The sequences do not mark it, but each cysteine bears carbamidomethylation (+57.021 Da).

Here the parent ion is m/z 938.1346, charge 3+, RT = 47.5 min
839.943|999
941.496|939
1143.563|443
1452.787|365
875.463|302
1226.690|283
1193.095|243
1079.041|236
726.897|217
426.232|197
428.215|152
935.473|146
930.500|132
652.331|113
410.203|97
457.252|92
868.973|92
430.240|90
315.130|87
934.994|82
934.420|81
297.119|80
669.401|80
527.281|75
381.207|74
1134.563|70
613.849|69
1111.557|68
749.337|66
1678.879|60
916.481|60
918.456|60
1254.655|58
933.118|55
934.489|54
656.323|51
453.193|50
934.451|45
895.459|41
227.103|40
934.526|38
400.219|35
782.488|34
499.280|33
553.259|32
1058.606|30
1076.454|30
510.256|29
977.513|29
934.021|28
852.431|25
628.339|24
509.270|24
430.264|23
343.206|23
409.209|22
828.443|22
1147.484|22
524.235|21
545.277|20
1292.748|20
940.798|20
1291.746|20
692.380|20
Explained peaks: [(430.264, "y4"), (828.443, "y8"), (1254.655, "y12"), (868.973, "y17++"), (1079.041, "y21++"), (1143.563, "y22++"), (1193.095, "y23++"), (315.130, "b3"), (428.215, "b4"), (527.281, "b5"), (656.323, "b6"), (1076.454, "b10"), (1134.563, "b22++"), (1111.557, "y22-CH4SO++"), (297.119, "b3-H2O"), (410.203, "b4-H2O"), (509.270, "b5-H2O"), (510.256, "b5-NH3"), (400.219, "a4")]
Proposed peptides:
* EANLVEGM[+15.9949]SEPSGLKPTDLPSVDSVPK - good
Molecular formula: C120H198N30O45S
Calculated mass: 2811.3848 Da
Mass error: -1.0 ppm
Intensity explained: 27%
Bonds covered: 9 of 26
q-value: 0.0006
Neutral mass: 2811.382 Da

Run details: This sample is of Arabidopsis thaliana origin. The sample: extract: IgG bead affinity purification, in-gel tryptic digest. The digesting enzyme was trypsin. MS instrument: maXis.